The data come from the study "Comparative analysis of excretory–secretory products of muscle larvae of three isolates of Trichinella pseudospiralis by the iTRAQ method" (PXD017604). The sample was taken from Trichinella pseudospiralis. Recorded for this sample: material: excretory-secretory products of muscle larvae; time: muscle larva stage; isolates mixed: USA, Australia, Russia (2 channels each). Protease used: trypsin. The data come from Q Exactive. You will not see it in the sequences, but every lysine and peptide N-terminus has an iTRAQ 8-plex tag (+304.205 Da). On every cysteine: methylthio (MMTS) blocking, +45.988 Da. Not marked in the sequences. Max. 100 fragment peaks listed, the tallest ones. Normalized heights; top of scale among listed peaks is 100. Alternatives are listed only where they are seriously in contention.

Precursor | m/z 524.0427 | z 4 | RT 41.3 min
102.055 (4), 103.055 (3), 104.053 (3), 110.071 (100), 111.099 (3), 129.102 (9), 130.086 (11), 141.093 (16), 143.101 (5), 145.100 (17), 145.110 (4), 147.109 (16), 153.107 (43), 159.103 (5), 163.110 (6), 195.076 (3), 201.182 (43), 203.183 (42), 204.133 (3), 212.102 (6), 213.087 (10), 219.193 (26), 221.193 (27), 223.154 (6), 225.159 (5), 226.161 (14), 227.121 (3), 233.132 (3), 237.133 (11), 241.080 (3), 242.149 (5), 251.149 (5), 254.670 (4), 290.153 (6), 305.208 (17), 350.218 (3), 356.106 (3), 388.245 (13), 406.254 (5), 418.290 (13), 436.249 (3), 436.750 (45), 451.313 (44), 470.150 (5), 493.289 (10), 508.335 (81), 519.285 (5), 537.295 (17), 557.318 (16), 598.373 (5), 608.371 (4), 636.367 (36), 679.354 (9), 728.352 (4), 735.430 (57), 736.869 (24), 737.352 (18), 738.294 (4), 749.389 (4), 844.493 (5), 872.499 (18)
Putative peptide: TMVVHIQEDDLGK 0.99
Elemental formula: C77[13C]14H153N23[15N]2O28S | Precursor error: -1.5 ppm | Matched intensity: 59% | Cleavages seen: 11 of 12 | Protein's organism: Trichinella pseudospiralis
Fragment matches: 451.313: y1, 226.161: y1^2+, 508.335: y2, 254.670: y2^2+, 406.254: b1, 537.295: b2, 636.367: b3, 735.430: b4, 872.499: b5, 436.750: b5^2+, 493.289: b6^2+, 557.318: b7^2+, 679.354: b9^2+, 736.869: b10^2+, 519.285: b2-H2O, 728.352: b10-NH3^2+, 608.371: a3, 844.493: a5, 223.154: int(HI-CO), 237.133: int(VH), 242.149: int(IQ), 251.149: int(HI), 350.218: int(VHI), 102.055: Imm-E, 104.053: Imm-M, 110.071: Imm-H, 305.208: whole tag